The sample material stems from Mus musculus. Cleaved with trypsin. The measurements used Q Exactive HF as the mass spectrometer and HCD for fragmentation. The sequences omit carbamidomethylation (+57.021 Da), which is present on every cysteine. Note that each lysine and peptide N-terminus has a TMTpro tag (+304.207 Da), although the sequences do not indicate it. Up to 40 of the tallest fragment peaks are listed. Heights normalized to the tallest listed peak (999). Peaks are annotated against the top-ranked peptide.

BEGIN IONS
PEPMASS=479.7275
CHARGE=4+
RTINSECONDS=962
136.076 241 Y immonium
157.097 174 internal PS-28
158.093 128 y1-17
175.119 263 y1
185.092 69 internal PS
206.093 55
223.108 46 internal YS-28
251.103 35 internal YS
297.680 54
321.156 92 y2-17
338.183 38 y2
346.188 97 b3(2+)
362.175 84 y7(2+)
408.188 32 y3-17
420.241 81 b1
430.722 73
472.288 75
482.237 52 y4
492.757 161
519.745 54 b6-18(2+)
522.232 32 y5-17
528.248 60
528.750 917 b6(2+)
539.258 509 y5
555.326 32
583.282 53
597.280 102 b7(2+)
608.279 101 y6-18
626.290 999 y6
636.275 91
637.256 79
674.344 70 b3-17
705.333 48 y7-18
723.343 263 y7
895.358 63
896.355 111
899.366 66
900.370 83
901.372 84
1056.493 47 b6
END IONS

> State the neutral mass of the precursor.
1914.881 Da, the result of (m/z minus 1.00728) times 4.

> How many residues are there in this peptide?
Residue count: 14.

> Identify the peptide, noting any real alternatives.
DRDYSDHPSGGSYR (0.99)

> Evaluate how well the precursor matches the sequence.
The calculated m/z comes out at 479.7268, for an error of +1.5 ppm.

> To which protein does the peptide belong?
RNA-binding motif protein, X chromosome (Rbmx, Q9WV02), residues 269 to 282; number of other genes with the same peptide: 2.